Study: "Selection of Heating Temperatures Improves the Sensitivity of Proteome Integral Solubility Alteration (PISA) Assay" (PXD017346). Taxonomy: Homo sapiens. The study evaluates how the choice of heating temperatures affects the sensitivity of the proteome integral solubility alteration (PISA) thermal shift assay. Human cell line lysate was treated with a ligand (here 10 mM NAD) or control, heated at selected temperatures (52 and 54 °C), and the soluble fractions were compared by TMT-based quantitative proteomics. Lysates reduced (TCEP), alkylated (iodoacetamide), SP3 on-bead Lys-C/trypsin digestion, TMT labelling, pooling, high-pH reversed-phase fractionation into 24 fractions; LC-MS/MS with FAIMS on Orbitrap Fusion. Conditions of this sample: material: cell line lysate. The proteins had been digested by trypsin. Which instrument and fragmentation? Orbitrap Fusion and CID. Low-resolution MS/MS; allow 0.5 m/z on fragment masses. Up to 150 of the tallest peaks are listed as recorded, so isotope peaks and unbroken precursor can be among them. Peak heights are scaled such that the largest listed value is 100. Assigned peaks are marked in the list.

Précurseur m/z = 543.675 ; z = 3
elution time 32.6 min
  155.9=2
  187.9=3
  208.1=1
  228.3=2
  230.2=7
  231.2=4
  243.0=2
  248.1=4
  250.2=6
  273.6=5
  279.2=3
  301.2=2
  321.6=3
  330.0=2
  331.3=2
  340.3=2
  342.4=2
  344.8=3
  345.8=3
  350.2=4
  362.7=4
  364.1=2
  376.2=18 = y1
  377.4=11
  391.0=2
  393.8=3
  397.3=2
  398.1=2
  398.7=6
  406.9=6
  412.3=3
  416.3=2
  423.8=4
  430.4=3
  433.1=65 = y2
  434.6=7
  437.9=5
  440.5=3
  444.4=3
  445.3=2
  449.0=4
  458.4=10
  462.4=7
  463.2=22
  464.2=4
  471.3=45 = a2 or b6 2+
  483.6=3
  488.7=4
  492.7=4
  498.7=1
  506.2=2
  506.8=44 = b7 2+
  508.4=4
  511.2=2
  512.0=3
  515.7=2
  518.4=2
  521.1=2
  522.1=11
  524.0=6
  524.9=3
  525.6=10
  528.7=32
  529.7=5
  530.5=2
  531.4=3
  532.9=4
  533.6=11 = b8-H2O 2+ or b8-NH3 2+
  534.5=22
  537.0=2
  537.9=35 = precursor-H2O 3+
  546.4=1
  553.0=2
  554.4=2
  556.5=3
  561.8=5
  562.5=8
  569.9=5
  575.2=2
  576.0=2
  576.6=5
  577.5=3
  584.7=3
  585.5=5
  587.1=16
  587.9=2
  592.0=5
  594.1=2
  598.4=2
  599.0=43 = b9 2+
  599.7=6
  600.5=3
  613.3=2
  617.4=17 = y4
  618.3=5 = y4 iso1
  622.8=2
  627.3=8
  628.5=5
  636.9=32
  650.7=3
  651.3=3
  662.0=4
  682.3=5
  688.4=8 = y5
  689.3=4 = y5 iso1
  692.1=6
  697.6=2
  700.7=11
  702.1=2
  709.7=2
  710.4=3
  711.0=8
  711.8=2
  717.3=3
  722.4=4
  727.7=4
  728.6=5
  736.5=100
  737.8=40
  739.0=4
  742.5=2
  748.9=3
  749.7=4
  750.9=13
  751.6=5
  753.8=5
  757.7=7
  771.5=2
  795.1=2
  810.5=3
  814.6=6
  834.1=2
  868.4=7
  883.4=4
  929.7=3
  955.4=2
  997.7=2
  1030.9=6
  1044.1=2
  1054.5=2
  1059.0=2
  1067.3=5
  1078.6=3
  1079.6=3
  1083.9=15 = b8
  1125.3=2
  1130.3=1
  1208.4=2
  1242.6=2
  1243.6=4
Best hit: [TMT6plex]-LRAELEAALGK[TMT6plex] 99%
Mods: a TMT 6/10/11-plex tag on the N-terminus and a TMT 6/10/11-plex tag on K11; Elemental formula: C67[13C]8H131N17[15N]2O20; Matched intensity: 29%; Cleavages seen: 5 of 10; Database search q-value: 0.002; Protein: Vacuolar ATPase assembly protein VMA12 (VMA12, Q8N511); Protein's organism: Homo sapiens; Precursor neutral mass: 1628.003 Da